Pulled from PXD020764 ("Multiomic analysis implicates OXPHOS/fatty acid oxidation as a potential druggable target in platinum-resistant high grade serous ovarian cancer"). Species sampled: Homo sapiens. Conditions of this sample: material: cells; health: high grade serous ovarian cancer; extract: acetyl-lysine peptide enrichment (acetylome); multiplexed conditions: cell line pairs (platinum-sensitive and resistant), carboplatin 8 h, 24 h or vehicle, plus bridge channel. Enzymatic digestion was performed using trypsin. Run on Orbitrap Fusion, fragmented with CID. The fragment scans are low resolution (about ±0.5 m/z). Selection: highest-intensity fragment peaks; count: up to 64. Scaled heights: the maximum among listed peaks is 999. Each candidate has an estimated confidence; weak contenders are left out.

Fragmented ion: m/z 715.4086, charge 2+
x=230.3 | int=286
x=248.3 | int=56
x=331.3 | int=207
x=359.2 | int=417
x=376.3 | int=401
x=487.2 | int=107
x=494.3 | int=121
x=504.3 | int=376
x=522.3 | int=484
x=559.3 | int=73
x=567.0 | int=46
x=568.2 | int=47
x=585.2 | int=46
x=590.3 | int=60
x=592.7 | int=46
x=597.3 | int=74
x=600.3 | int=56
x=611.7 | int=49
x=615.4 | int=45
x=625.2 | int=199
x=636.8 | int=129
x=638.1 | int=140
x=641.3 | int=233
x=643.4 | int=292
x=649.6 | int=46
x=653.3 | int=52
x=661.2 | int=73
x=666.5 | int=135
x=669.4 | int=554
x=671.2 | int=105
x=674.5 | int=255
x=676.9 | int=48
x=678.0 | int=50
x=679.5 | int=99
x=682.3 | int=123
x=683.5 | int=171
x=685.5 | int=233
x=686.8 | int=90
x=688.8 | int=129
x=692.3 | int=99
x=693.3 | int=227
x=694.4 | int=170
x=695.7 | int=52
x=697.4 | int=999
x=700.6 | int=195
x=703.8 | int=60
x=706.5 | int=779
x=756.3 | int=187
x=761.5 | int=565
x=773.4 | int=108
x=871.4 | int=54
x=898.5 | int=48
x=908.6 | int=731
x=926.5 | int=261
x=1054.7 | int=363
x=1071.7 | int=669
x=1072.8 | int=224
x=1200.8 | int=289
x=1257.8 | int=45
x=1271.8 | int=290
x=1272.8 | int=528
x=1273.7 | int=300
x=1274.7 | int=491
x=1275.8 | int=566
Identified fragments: a1+ (331.3), b1+ (359.2), y1+ (376.3), a2+ (494.3), y2+ (504.3), b2+ (522.3), a3+ (641.3), b3+ (669.4), y3+ (674.5), precursor-H2O++ (706.5), b4+ (756.3), y4+ (761.5), a5+ (898.5), y5+ (908.6), b5+ (926.5), b6+ (1054.7), y6+ (1071.7), y6+ iso1 (1072.8)
First choice: [+229.1629]-EYFSK[+42.0106]QK[+229.1629]
Match confidence: 99%
Modified residues: a TMT 6/10/11-plex tag on the N-terminus, acetylation on K5 and a TMT 6/10/11-plex tag on K7
Chemical formula: C61[13C]8H106N12[15N]2O18
Calculated monoisotopic mass: 1428.8019 Da
Error: +0.5 ppm
Intensity explained: 48%
Bond coverage: 6 of 6
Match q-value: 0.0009
From protein: Peroxiredoxin-1 (PRDX1, Q06830)
Protein's organism: Homo sapiens
Stretches of unproven order: none